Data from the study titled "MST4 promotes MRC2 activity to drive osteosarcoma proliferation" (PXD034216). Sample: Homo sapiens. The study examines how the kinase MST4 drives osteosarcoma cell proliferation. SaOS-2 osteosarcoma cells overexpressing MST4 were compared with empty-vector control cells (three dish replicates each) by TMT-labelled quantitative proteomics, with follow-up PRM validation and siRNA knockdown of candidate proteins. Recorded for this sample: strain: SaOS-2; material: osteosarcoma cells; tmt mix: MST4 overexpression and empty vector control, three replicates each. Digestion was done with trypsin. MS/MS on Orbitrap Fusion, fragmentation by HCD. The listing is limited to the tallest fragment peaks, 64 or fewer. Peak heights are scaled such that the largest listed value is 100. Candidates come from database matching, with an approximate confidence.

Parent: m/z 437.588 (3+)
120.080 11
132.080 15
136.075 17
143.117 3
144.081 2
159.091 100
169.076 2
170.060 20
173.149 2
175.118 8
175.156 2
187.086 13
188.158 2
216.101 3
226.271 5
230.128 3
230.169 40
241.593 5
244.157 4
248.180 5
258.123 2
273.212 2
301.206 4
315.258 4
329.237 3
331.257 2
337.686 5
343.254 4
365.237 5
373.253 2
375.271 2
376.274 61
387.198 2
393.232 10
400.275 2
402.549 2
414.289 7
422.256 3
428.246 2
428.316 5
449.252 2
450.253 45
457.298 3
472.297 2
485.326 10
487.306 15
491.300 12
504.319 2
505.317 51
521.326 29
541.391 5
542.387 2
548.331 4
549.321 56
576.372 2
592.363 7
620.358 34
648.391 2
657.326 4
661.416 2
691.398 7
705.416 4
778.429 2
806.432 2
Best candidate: (tmt)-YGVAWEK(tmt)
Estimated confidence: 0.98
Modified residues: a TMT 6/10/11-plex tag on the N-terminus and a TMT 6/10/11-plex tag on K7
Molecular formula: C57[13C]8H97N11[15N]2O15
Backbone bonds with an ion: 6 of 6
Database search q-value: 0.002
Protein: Delta(14)-sterol reductase LBR (LBR, Q14739)
Observed mass: 1309.742 Da
Order not fixed by the main ion series: none
Ion assignments: y1 (376.274) | y2 (505.317) | y3 (691.398) | b1 (393.232) | b2 (450.253) | b3 (549.321) | b4 (620.358) | b5 (806.432) | y2-H2O (487.306) | y2-H2O²⁺ (244.157) | y3-NH3²⁺ (337.686) | a1 (365.237) | a2 (422.256) | a3 (521.326) | a4 (592.363) | internal AW-CO (230.128) | internal AW (258.123) | Y immonium (136.075) | W immonium (159.091) | intact tag (230.169)